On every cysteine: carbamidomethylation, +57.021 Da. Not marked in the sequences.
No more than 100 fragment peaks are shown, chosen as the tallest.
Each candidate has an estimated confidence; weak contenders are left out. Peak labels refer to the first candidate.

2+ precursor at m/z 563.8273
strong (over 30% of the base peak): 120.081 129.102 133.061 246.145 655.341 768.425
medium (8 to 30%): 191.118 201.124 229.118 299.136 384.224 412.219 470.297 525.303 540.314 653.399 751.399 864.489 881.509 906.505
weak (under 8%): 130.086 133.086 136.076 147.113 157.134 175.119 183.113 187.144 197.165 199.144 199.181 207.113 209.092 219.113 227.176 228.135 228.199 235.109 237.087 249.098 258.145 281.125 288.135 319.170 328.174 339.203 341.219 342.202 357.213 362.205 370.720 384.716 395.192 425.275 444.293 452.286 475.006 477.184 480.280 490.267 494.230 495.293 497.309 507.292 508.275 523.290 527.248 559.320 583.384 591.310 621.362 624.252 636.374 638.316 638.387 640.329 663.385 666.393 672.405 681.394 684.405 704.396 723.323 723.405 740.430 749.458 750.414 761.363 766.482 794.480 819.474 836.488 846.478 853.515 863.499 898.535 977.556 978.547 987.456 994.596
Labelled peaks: 133.061 = y1 +N, 246.145 = y2 +L, 898.535 = y8, 229.118 = b2 +DL, 357.213 = b3 +K, 655.341 = b6 +PSN, 328.174 = b6(2+), 768.425 = b7 +L, 384.716 = b7(2+), 881.509 = b8 +L, 994.596 = b9 +L, 228.135 = y2-H2O, 341.219 = y3-H2O, 342.202 = y3-NH3, 497.309 = y9-H2O(2+), 339.203 = b3-H2O, 523.290 = b5-H2O, 638.316 = b6-NH3, 319.170 = b6-H2O(2+), 750.414 = b7-H2O, 751.399 = b7-NH3, 863.499 = b8-H2O, 864.489 = b8-NH3, 201.124 = a2, 740.430 = a7, 853.515 = a8, 199.181 = internal LL-CO, 227.176 = internal LL, 281.125 = internal PSN-H2O, 299.136 = internal PSN, 412.219 = internal PSNL, 525.303 = internal PSNLL, 638.387 = internal PSNLLL
Sequence: DLKPSNLLLN
Match confidence: 50%
Runners-up: DLKPSNLLIN [50%]
Mass alone cannot separate the I and L versions.

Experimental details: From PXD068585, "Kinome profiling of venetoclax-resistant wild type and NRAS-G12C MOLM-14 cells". This sample is of Homo sapiens origin. Proteins were subjected to digestion with trypsin. Setup: Q Exactive HF, HCD.